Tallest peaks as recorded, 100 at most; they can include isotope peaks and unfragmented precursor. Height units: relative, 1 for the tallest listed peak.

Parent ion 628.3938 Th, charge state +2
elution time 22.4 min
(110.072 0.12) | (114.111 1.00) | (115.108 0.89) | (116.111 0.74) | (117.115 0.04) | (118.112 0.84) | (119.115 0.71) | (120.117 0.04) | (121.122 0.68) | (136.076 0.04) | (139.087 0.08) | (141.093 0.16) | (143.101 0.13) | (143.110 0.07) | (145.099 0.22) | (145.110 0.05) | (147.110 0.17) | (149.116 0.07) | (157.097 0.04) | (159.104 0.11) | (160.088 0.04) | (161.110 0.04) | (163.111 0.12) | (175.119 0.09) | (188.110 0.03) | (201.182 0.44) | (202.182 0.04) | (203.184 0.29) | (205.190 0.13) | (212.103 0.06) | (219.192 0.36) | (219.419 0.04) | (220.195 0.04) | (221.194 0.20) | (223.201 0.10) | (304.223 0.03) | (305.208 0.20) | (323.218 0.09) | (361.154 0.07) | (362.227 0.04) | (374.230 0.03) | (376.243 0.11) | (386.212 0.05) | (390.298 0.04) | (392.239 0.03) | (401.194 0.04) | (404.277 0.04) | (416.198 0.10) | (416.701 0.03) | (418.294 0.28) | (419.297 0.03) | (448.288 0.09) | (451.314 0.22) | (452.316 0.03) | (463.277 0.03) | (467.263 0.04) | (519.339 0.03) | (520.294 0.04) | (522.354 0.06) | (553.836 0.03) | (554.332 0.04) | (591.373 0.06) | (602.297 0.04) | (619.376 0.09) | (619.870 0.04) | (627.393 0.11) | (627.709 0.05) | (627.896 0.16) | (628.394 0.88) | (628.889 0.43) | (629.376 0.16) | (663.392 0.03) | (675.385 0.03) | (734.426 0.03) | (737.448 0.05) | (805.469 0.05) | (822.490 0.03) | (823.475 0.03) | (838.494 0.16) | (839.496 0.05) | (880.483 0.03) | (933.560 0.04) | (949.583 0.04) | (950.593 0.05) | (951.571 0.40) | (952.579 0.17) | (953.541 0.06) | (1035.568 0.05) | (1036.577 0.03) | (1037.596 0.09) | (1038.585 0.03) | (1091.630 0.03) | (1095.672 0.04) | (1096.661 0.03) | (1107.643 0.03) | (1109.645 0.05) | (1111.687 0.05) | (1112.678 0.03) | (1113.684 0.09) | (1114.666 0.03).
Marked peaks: 114.111: reporter ion, 115.108: reporter ion, 116.111: reporter ion, 117.115: reporter ion, 118.112: reporter ion, 119.115: reporter ion, 120.117: reporter ion, 121.122: reporter ion, 305.208: intact tag, 390.298: a_1, 418.294: b_1, 419.297: b_1 13C, 451.314: y_1, 452.316: y_1 13C, 519.339: b_2, 522.354: y_2, 619.376: precursor-18^2+, 619.870: precursor-17^2+, 628.394: precursor^2+, 663.392: b_4, 734.426: b_5, 737.448: y_5, 805.469: b_6, 838.494: y_6, 839.496: y_6 13C
First choice: [+304.2054]-ITGSAAK[+304.2054] (prob. 98%)
Mods: an iTRAQ 8-plex tag on the N-terminus and an iTRAQ 8-plex tag on K7
Monoisotopic mass: 1254.7757 Da
Error: -2.1 ppm
Matched intensity: 52%
Species: Penaeus vannamei
Measured neutral mass: 1254.773 Da

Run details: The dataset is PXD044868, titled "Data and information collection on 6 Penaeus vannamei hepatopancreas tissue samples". The sample under study is from Penaeus vannamei. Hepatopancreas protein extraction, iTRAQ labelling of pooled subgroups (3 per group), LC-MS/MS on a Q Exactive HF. The sample: material: hepatopancreas; treatment: white spot syndrome virus infection; time: 12 h post infection. The proteins were cleaved with trypsin. Acquisition was done on Q Exactive HF.